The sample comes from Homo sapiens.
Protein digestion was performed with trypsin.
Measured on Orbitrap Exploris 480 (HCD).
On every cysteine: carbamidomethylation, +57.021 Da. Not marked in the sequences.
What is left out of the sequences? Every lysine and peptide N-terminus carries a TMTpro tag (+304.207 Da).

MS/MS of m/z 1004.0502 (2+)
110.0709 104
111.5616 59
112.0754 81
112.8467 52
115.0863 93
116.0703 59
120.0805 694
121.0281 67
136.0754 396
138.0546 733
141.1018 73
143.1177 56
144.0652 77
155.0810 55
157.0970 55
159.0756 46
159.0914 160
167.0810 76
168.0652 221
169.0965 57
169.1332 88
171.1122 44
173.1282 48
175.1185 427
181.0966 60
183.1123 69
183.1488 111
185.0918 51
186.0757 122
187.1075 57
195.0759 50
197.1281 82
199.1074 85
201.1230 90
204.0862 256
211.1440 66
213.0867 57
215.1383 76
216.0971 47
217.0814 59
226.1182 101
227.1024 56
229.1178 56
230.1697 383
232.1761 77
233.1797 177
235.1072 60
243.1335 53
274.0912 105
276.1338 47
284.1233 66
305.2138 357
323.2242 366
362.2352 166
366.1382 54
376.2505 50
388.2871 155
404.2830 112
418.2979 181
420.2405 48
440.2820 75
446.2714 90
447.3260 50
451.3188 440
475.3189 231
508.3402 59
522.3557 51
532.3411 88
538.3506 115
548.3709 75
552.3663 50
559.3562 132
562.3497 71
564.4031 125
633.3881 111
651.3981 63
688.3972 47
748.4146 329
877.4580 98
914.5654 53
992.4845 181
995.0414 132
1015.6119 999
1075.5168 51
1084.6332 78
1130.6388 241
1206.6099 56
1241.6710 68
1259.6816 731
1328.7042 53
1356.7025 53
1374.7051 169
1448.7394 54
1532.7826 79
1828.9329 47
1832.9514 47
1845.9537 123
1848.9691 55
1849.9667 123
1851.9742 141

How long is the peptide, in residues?
16 residues long.

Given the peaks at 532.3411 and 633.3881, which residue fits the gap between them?
Gap: 101.0470 | Match: threonine (T) | Residue mass: 101.0477

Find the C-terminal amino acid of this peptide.
Arginine, symbol R.

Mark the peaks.
175.1185 (y(1)+ +R); 446.2714 (y(4)+ +LAS); 559.3562 (y(5)+ +I); 688.3972 (y(6)+ +E); 914.5654 (y(8)+ +LI); 1015.6119 (y(9)+ +T); 1130.6388 (y(10)+ +D); 1259.6816 (y(11)+ +E); 1374.7051 (y(12)+ +D); 1532.7826 (y(14)+ +GT); 362.2352 (b(1)+ +G); 475.3189 (b(2)+ +L); 532.3411 (b(3)+ +G); 633.3881 (b(4)+ +T); 748.4146 (b(5)+ +D); 877.4580 (b(6)+ +E); 992.4845 (b(7)+ +D); 1206.6099 (b(9)+ +TL); 1448.7394 (b(11)+ +IE); 1241.6710 (y(11)-H2O+); 1356.7025 (y(12)-H2O+); 1075.5168 (b(8)-H2O+); 447.3260 (a(2)+); 995.0414 (parent-H2O++); 305.2138 (whole tag)

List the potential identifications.
GLGTDEDTLIEILASR
Estimated confidence: 0.99

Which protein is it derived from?
Annexin A1 (ANXA1, P04083), residues 129 to 144.